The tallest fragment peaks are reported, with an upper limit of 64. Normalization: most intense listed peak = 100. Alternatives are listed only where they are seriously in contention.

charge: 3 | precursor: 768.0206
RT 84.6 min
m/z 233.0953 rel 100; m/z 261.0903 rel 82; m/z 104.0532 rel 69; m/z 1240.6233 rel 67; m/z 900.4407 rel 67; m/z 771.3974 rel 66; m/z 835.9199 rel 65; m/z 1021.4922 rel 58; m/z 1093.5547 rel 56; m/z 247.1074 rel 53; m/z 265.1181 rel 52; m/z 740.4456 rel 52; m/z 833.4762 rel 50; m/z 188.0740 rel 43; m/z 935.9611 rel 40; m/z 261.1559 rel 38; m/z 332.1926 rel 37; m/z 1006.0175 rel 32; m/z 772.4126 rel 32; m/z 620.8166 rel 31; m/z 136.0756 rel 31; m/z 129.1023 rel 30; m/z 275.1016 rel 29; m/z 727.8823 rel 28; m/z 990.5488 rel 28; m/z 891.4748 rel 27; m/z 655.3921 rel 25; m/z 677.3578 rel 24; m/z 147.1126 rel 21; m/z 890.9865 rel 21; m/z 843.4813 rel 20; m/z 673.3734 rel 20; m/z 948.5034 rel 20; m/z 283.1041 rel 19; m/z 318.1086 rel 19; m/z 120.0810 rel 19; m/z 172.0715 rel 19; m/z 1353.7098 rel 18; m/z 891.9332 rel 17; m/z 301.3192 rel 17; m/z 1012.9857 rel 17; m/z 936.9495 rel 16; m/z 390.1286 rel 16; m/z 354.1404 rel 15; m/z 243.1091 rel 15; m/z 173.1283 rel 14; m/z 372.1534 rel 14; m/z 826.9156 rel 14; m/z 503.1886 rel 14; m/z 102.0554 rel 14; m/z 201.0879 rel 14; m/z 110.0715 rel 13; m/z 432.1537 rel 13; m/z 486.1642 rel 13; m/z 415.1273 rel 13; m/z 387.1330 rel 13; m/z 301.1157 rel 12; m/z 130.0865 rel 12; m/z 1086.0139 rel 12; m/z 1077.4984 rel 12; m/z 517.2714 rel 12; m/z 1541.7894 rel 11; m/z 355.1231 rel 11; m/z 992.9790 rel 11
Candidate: MEGNAEESTLFCFAVRGQAGGK - 90%
Molecular formula: C97H152N28O33S2; Calculated mass: 2301.0518 Da; Explained intensity: 69%; Cleavages seen: 18 of 21; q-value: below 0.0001; Order not shown by the fragments: A14-V15, G17-Q18
Marked peaks: y1+ at 147.11, y3+ at 261.16, y4+ at 332.19, y6+ at 517.27, y7+ at 673.37, y9+ at 843.48, y10+ at 990.55, y11+ at 1093.55, y12+ at 1240.62, y12++ at 620.82, y13+ at 1353.71, y13++ at 677.36, y14++ at 727.88, y15+ at 1541.79, y15++ at 771.40, y16++ at 835.92, y17++ at 900.44, y18++ at 935.96, y19++ at 992.98, y20++ at 1021.49, y21++ at 1086.01, b2+ at 261.09, b3+ at 318.11, b4+ at 432.15, b5+ at 503.19, y1-H2O+ at 129.10, y1-NH3+ at 130.09, y16-H2O++ at 826.92, y17-NH3++ at 891.93, y20-NH3++ at 1012.99, y21-NH3++ at 1077.50, b4-NH3+ at 415.13, b5-NH3+ at 486.16, a2+ at 233.10, int GN at 172.07, int AE at 201.09, int GNA at 243.11, int EGN-H2O at 283.10, int EGN at 301.12, int EGNA at 372.15, imm. E at 102.06, imm. M at 104.05, imm. F at 120.08

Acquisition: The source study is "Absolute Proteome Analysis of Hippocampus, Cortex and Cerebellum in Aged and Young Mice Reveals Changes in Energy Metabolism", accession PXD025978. Sample species: Mus musculus. The sample: strain: C57BL/10J; extract: SDS lysate, MED FASP LysC and trypsin digest. The digest was prepared with trypsin. Setup: Q Exactive HF, HCD.